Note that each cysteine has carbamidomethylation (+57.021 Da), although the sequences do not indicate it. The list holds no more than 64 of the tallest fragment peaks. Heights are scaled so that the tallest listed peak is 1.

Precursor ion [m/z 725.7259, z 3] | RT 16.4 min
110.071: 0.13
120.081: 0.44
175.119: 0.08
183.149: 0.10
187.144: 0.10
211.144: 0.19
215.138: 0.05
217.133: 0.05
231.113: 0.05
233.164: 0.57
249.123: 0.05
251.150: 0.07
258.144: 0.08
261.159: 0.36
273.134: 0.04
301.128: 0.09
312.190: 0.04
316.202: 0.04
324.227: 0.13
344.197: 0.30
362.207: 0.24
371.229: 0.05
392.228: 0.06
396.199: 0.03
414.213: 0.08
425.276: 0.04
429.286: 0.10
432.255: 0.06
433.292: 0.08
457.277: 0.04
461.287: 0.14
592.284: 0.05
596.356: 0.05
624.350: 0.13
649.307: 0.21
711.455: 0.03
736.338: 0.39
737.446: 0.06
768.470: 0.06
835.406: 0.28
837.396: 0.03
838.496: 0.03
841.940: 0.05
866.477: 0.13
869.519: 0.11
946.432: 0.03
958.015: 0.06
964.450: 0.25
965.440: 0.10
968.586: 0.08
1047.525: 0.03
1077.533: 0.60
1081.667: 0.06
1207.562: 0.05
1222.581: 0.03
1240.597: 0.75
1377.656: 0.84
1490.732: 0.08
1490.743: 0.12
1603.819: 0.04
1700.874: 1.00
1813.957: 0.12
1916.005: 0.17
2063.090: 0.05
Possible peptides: {"LFTLPLLHYLEVSGCGSLR": "99%"}
Modifications: only the fixed ones
Elemental formula: C100H159N25O27S
Calculated mass: 2174.1558 Da
Mass error: +0.0 ppm
Backbone bonds with an ion: 15 of 18
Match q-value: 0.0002
Precursor neutral mass: 2174.156 Da
Order not fixed by the main ion series: L1-F2, G16-L18
Explained peaks:
110.071,immonium H
120.081,immonium F
175.119,y1
183.149,int(LP-CO)
187.144,int(TL-CO)
211.144,int(LP)
215.138,int(TL)
231.113,int(FT-H2O)
233.164,a2
249.123,int(FT)
251.150,int(LH)
258.144,int(GSL)
261.159,b2
273.134,int(HY-CO)
301.128,int(HY)
312.190,int(TLP)
324.227,int(LPL)
344.197,b3-H2O
362.207,b3
414.213,int(LHY)
425.276,int(TLPL)
432.255,y4
457.277,b4-H2O
461.287,int(PLLH)
592.284,y5
624.350,int(PLLHY)
649.307,y6
736.338,y7
835.406,y8
841.940,y15-H2O^2
946.432,y9-H2O
958.015,y17^2
964.450,y9
1077.533,y10
1222.581,y11-H2O
1240.597,y11
1377.656,y12
1490.743,y13
1603.819,y14
1700.874,y15
1813.957,y16

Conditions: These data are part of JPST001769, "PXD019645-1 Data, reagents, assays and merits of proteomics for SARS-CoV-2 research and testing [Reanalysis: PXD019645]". The sample was digested using trypsin. The instrument in this experiment was Orbitrap Fusion Lumos.